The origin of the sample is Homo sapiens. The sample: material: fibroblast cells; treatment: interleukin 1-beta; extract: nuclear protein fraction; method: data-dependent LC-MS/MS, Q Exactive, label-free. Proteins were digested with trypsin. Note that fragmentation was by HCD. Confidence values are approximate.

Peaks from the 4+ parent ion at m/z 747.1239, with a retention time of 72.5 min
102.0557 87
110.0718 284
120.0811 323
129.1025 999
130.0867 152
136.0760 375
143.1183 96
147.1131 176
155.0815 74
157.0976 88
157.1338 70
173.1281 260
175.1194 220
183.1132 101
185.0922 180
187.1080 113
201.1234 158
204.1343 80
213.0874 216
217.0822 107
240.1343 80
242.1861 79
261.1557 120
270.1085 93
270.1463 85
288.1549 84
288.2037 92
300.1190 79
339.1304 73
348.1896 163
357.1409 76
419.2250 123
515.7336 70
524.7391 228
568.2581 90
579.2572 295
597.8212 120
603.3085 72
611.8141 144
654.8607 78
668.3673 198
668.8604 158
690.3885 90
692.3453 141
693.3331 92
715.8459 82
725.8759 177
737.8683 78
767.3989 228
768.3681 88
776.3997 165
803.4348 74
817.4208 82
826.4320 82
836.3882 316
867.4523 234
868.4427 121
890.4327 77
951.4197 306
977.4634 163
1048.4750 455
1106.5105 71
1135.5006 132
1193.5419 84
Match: LKTNHIGHTGYLN(deam)TVTVSPDGSLC(cam)ASGGK, 0.70; alternatively LKTN(deam)HIGHTGYLNTVTVSPDGSLC(cam)ASGGK, 0.25
Taxon: Homo sapiens
Peak labels, taking the likeliest candidate:
110.07,H immonium
129.10,y1-H2O
130.09,y1-NH3
136.08,Y immonium
147.11,y1
157.10,internal SP-CO
173.13,internal TV-CO
183.11,internal TV-H2O
185.09,internal SP
187.11,y2-NH3
201.12,internal TV
204.13,y2
213.09,internal PD
217.08,internal N(deam)T
242.19,b2
261.16,y3
270.11,internal PDG
270.15,internal TVS-H2O
288.15,internal TVS
300.12,internal SPD
348.19,y4
357.14,internal SPDG
419.23,y5
515.73,y11-H2O++
524.74,y11++
568.26,y12++
579.26,y6
603.31,b11-NH3++
611.81,b11++
668.37,b12++
690.39,b6-NH3
692.35,y7
725.88,b13++
767.40,b14-H2O++
768.37,y16++
776.40,b14++
817.42,b15-NH3++
836.39,y9
867.45,b16-H2O++
951.42,y10
1048.48,y11
1135.50,y12